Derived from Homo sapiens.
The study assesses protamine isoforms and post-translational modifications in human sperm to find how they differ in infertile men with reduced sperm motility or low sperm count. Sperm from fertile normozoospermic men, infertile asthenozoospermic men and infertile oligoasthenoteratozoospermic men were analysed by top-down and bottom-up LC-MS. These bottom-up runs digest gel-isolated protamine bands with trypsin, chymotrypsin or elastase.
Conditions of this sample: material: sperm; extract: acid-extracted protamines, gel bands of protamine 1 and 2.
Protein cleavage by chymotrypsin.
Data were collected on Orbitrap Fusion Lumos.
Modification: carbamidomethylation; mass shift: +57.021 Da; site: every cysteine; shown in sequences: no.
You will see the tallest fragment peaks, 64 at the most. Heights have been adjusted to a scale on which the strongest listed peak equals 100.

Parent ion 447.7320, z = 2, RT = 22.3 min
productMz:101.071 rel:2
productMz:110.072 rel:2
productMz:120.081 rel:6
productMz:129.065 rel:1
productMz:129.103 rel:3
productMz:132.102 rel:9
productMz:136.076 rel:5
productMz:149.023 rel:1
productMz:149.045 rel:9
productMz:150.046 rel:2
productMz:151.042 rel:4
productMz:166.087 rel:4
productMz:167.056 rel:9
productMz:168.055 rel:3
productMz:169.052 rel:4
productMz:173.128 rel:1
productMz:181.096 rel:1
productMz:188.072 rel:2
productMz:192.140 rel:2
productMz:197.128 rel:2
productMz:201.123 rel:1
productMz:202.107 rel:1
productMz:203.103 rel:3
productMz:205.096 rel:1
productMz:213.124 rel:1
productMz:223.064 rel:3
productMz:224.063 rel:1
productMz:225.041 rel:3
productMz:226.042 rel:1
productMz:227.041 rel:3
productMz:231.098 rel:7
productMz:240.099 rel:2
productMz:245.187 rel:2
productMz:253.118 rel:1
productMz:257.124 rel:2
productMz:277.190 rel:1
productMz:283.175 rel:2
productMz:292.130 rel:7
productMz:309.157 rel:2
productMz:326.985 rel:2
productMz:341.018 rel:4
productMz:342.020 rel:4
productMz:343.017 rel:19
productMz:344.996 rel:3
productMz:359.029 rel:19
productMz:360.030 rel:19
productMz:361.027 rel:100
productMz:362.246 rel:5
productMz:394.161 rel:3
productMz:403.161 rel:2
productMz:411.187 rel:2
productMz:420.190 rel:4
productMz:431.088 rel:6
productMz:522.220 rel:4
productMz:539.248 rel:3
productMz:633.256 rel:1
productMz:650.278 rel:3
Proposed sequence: TEYQQLL
Match probability: 0.75
Matched peaks: {"immonium Q": 101.07, "y1": 132.10, "immonium Y": 136.08, "a2": 203.10, "b2": 231.10, "y2": 245.19, "b3": 394.16, "b4": 522.22, "b5-NH3": 633.26, "b5": 650.28}